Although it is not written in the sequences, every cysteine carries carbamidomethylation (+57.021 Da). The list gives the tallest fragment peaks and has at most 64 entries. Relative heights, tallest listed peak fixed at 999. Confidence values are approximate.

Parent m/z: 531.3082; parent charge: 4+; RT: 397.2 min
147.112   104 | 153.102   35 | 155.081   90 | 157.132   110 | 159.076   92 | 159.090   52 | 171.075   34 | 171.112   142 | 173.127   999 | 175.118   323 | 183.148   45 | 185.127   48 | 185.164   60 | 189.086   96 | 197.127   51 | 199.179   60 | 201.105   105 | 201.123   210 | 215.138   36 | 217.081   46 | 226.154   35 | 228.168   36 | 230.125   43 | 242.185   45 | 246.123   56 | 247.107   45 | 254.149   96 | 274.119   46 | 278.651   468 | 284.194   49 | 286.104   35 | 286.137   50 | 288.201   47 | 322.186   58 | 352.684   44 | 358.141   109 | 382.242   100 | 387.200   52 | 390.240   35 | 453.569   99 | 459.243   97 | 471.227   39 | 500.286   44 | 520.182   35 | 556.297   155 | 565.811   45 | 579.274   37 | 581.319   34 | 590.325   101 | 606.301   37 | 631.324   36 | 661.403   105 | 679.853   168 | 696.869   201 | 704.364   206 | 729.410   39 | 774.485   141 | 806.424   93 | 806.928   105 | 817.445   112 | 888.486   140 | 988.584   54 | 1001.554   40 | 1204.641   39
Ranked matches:
- VAIVKPGVPMEIALNAESKR, confident
Molecular formula: C94H164N26O27S; Mass error: +2.7 ppm; Bonds covered: 13 of 19; Source protein: Hypoxia up-regulated protein 1 (TRIADDRAFT_33578, B3SCT3); Protein positions: 15-34; Order not fixed by the main ion series: V1-A2, V4-K5, P6-V8, A16-E17, S18-K19
Peak labels:
- 175.118: y1
- 390.240: y3
- 590.325: y5
- 704.364: y6
- 352.684: y6++
- 817.445: y7
- 888.486: y8
- 1001.554: y9
- 565.811: y10++
- 631.324: y11++
- 679.853: y12++
- 453.569: y12+++
- 806.424: y15++
- 171.112: b2
- 284.194: b3
- 153.102: b2-H2O
- 254.149: PGV internal
- 358.141: PME internal
- 382.242: VKPG internal
- 471.227: PMEI internal
- 806.928: y15++ isotope

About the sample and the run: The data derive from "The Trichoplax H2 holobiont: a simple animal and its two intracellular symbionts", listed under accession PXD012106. The analysed material came from Trichoplax sp. H2. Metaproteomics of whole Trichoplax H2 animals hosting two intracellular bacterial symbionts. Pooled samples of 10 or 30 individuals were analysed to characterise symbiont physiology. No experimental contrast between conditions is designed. Experimental condition: material: whole animals. Protease used: trypsin. The instrument was Q Exactive, and the fragmentation method was HCD.